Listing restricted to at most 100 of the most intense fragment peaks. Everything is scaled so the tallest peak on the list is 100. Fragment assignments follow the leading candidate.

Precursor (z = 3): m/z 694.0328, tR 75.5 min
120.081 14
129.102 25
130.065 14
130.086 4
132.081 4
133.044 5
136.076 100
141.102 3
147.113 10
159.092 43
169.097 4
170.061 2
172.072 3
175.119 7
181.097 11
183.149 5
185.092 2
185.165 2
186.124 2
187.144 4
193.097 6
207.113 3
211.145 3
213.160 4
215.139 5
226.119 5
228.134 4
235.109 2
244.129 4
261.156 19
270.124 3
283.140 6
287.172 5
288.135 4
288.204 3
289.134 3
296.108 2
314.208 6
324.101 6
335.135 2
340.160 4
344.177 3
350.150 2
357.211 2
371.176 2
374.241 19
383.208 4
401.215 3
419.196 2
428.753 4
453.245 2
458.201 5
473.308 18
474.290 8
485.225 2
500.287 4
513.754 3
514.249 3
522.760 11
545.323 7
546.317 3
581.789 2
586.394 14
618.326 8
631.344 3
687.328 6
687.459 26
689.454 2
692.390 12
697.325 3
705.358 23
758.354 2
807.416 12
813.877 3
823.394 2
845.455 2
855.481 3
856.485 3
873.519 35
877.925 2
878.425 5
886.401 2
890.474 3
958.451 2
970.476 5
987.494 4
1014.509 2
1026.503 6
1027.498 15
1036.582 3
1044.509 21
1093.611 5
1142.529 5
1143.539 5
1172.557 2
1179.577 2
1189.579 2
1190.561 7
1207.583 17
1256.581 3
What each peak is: 120.081: imm(F), 129.102: y1-H2O, 130.086: y1-NH3, 136.076: imm(Y), 147.113: y1, 159.092: imm(W), 169.097: b2-NH3, 172.072: internal NG, 185.092: internal PS, 185.165: internal IV-CO, 186.124: b2, 187.144: internal TI-CO, 207.113: internal SF-CO, 213.160: internal IV, 215.139: internal TI, 228.134: internal LN, 235.109: internal SF, 244.129: y2-NH3, 261.156: y2, 270.124: internal WT-H2O, 283.140: internal PAN, 287.172: b3, 288.135: internal WT, 314.208: internal TIV, 335.135: internal NGY, 340.160: internal PANG, 344.177: b7-H2O²⁺, 350.150: internal YW, 357.211: y3-NH3, 374.241: y3, 419.196: internal PSFS, 428.753: y7-NH3²⁺, 453.245: b5-H2O, 473.308: y4, 500.287: internal WTIV, 513.754: b11-H2O²⁺, 514.249: b11-NH3²⁺, 522.760: b11²⁺, 586.394: y5, 618.326: b6, 697.325: b13²⁺, 705.358: b7, 856.485: y7-NH3, 873.519: y7, 987.494: b10, 1026.503: b11-H2O, 1036.582: y8, 1044.509: b11, 1093.611: y9, 1179.577: a12, 1190.561: b12-NH3, 1207.583: b12
Call: KGTPSFSPANGYWTIVLNK [almost certain]
Molecular formula: C97H146N24O27; Calculated monoisotopic mass: 2079.0789 Da; Mass error: -1.1 ppm; Share of listed intensity explained: 68%; Backbone bonds with an ion: 13 of 18; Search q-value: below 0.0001; From protein: B30.2/SPRY domain-containing protein (si:ch211-14a17.10, A0A8P4GA14); Residues: 1476-1494; Organism: Dicentrarchus labrax

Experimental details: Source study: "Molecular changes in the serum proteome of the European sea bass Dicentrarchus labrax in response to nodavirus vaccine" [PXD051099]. Taxonomy: Dicentrarchus labrax. The study characterises the serum proteome of European sea bass by shotgun proteomics and compares serum from fish vaccinated against red-spotted grouper nervous necrosis nodavirus (RGNNV) with serum from unvaccinated fish. Protein digestion was performed with trypsin. MS/MS acquired on Orbitrap Exploris 480.